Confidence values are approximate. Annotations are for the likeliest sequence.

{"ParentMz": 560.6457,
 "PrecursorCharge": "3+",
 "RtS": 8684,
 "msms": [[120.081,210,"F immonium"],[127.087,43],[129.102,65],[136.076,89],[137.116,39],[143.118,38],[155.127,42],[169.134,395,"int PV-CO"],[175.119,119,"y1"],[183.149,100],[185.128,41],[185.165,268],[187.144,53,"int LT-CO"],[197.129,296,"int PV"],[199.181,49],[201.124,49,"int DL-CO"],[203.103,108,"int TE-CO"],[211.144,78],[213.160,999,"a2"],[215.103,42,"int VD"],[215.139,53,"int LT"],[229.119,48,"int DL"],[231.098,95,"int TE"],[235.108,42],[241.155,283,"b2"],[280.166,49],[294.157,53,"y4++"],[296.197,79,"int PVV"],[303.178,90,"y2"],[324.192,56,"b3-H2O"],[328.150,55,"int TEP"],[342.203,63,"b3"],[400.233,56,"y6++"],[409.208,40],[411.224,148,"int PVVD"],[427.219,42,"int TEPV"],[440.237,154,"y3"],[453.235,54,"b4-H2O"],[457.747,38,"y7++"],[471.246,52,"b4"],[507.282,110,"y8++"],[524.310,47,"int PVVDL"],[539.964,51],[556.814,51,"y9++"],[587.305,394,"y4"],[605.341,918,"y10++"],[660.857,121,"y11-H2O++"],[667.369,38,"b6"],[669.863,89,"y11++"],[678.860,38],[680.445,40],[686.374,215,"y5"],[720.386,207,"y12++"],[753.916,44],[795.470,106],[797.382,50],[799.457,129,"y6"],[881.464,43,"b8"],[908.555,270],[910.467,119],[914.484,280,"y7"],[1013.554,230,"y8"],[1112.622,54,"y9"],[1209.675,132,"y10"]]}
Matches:
- (+26)-TLTEPVVDLVFHQR (more likely than not)

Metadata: The biological source of the sample is Drosophila melanogaster. Conditions of this sample: strain: S2R+; material: cells; silac mix: Hakai knockdown (heavy) vs lacZ control knockdown (light), forward. Proteins were subjected to digestion with trypsin. Instrument used: Q Exactive Plus. Fragmentation used: HCD.